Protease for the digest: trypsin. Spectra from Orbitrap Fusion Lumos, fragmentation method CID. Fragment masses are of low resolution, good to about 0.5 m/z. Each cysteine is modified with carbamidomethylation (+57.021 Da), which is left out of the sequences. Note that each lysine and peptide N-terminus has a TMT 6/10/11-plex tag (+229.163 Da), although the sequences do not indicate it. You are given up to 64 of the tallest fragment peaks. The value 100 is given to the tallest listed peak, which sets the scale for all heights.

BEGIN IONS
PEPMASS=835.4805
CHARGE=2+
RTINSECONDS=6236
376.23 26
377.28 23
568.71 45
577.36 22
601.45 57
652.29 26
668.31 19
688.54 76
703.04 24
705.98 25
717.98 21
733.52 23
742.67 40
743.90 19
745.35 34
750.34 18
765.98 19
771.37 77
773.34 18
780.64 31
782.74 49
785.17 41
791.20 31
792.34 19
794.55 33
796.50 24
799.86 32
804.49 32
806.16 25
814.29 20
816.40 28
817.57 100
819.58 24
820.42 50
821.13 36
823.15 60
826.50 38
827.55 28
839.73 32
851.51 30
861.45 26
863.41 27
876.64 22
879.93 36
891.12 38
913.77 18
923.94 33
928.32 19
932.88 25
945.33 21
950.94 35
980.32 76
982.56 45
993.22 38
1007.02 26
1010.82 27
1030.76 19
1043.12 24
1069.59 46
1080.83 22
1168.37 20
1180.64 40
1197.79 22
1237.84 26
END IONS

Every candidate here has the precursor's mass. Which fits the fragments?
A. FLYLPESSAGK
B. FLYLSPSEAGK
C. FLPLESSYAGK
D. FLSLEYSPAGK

The answer is D. Matching the b and y ions to the spectrum gives 6 for A, 7 for B, 4 for C and 12 for D.

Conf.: 99%
Fragment assignments: 376.23 y1; 601.45 y4; 688.54 y5; 851.51 y6; 1180.64 y9; 377.28 b1; 577.36 b3; 819.58 b5; 982.56 b6; 1069.59 b7; 826.50 precursor-18^2